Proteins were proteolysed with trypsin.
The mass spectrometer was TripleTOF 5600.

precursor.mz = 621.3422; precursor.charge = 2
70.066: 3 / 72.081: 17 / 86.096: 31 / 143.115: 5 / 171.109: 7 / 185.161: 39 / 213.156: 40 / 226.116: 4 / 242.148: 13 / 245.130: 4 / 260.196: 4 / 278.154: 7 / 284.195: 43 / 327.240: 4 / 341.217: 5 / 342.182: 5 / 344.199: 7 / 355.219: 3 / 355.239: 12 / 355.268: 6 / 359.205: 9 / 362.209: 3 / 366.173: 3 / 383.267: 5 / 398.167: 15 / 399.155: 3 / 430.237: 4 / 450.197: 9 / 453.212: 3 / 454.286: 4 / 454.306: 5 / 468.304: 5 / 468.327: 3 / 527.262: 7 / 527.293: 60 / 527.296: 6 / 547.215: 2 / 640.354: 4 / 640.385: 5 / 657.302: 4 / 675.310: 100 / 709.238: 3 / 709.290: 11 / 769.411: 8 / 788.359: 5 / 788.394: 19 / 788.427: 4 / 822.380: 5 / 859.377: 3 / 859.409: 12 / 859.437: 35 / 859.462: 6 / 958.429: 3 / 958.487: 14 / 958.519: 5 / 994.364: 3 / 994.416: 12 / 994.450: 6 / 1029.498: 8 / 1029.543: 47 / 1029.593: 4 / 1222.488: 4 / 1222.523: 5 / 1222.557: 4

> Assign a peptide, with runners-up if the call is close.
LVAVALPQGDMK
Confidence: secure, 99%

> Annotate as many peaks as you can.
278.15,y(2)+
450.20,y(4)+
675.31,y(6)+
788.39,y(7)+
859.44,y(8)+
430.24,y(8)++
958.49,y(9)+
1029.54,y(10)+
213.16,b(2)+
284.20,b(3)+
383.27,b(4)+
454.31,b(5)+
657.30,y(6)-H2O+
185.16,a(2)+
355.27,a(4)+
143.12,int VA-CO
171.11,int VA
226.12,int PQ
242.15,int AVA
341.22,int VAVA
355.24,int AVAL
398.17,int PQGD
70.07,imm P
72.08,imm V
86.10,imm L/I

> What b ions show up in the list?
b2, b3, b4 and b5.

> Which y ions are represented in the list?
y2, y4, y6, y7, y8, y9 and y10.